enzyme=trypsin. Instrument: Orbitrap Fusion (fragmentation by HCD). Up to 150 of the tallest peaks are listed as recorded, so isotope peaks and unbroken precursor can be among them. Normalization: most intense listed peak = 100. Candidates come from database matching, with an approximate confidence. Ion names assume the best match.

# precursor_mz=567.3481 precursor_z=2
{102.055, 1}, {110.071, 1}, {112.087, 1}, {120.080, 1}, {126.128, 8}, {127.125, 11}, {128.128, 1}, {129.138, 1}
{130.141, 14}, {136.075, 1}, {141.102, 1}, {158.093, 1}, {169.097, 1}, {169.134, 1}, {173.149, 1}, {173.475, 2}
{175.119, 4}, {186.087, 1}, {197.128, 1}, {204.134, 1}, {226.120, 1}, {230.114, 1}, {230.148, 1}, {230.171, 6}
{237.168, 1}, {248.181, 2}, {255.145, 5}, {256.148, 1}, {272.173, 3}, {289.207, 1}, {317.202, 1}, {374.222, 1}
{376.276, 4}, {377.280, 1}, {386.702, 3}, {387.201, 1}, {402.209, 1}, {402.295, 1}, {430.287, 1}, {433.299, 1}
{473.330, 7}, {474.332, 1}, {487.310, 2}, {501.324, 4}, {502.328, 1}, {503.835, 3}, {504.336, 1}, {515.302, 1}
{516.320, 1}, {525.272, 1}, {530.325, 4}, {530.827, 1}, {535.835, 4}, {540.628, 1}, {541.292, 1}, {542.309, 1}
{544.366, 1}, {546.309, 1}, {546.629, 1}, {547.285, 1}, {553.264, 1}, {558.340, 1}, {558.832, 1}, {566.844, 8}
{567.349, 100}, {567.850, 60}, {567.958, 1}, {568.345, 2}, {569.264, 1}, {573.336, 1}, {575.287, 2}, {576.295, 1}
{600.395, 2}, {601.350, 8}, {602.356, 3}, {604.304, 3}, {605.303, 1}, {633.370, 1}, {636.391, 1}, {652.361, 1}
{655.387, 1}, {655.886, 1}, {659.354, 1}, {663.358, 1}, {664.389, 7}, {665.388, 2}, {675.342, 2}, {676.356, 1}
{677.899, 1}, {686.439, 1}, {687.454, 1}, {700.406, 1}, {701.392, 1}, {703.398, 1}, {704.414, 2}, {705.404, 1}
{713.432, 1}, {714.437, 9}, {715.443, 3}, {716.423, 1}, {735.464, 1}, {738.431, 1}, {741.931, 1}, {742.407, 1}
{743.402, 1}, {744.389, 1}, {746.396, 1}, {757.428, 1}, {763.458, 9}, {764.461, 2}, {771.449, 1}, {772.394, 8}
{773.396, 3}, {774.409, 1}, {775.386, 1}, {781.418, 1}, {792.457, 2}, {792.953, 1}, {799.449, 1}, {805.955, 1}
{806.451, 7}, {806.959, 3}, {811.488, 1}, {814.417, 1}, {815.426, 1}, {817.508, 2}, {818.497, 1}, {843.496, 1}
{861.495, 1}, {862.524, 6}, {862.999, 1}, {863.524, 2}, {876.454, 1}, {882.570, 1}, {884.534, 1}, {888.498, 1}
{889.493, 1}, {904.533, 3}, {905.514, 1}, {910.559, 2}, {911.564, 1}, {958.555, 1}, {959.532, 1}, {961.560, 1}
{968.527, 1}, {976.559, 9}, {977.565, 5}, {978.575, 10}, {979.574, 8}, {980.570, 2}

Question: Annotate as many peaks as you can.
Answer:
mz,ion
112.087,imm. R-NH3
126.128,reporter
127.125,reporter
128.128,reporter
129.138,reporter
130.141,reporter
136.075,imm. Y
158.093,y1-NH3
175.119,y1
230.171,cleaved tag
255.145,y2-NH3
256.148,y2-NH3 iso1
272.173,y2
289.207,a1
317.202,b1
402.295,a2
430.287,b2
473.330,a3
474.332,a3 iso1
501.324,b3
502.328,b3 iso1
558.340,precursor-H2O++
558.832,precursor-NH3++
567.349,precursor++
567.850,precursor++ iso1
633.370,y5
636.391,a4
664.389,b4
665.388,b4 iso1
704.414,y6
735.464,a5
763.458,b5
764.461,b5 iso1
862.524,b6
863.524,b6 iso1

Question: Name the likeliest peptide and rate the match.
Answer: {"(+229.16)-SLAYVVPR": 0.99}